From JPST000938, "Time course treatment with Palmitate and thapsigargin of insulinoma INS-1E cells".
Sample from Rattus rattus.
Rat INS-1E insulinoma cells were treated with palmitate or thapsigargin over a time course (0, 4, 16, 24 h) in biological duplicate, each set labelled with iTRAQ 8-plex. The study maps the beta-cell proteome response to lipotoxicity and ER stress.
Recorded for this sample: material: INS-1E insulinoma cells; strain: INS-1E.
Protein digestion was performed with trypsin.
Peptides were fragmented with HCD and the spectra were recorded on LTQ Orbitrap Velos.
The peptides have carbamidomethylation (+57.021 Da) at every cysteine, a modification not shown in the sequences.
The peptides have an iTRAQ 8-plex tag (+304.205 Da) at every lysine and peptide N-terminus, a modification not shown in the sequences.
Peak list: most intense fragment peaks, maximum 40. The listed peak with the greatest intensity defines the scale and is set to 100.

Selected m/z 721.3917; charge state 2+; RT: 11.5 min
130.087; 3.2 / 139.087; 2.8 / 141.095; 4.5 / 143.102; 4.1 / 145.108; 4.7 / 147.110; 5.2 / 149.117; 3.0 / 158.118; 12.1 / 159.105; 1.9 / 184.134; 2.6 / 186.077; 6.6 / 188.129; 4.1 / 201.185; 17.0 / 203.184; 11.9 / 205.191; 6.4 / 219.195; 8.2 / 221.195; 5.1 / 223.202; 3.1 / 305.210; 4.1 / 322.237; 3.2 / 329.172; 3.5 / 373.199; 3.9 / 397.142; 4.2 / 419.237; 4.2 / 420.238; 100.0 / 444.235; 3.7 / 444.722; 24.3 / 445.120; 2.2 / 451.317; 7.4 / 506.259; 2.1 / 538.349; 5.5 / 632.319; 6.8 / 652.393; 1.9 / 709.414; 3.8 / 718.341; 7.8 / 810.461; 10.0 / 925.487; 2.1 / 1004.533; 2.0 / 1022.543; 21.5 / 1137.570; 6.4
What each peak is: 451.317: y1; 538.349: y2; 652.393: y3; 709.414: y4; 810.461: y5; 925.487: y6; 1022.543: y7; 420.238: b1; 632.319: b3; 1004.533: y7-H2O; 305.210: intact tag
Call: DPDTGNSK
ID confidence: 0.99
Modifications: only the fixed ones
Theoretical neutral mass: 1440.7670 Da
Mass error: +1.3 ppm
Matched intensity: 49%
Cleavages seen: 7 of 7
Precursor neutral mass: 1440.769 Da
Order taken from the database: none